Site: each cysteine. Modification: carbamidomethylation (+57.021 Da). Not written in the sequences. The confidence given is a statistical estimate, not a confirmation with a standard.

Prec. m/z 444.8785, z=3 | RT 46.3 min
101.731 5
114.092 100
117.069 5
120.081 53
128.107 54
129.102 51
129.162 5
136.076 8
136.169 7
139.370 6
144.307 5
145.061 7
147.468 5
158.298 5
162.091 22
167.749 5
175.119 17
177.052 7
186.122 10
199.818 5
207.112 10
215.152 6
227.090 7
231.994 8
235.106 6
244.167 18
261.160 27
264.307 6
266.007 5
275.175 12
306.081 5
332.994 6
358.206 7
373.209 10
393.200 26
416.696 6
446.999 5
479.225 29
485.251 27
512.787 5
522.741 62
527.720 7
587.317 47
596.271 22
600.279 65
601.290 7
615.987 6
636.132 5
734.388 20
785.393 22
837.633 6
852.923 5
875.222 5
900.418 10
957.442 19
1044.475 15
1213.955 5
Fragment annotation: y1 175.12; y3 485.25; y4 600.28; y6 785.39; y6++ 393.20; y7 900.42; y8 957.44; y8++ 479.23; y9 1044.48; y9++ 522.74; y10++ 596.27; a1 114.09; a2 261.16; internal-SG 145.06; internal-GK 186.12; internal-FS-CO 207.11; internal-FS 235.11; immonium F 120.08; immonium Y 136.08
Assignment: [Acetyl]-VFSGDGKDFYR (prob. 99%)
Modifications: acetylation on the N-terminus; Chemical formula: C61H85N15O19; Precursor mass error: -0.7 ppm; Intensity explained: 57%; Bonds covered: 8 of 10; From protein: Complement component C7 (C7, P10643); Species: Homo sapiens; Measured neutral mass: 1331.614 Da; Order taken from the database: G6-K7, F9-Y10

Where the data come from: The sample comes from Homo sapiens. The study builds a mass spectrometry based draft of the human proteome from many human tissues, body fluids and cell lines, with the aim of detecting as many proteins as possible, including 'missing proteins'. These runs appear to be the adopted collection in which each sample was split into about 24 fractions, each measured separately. The peptides result from digestion with trypsin. These are HCD spectra.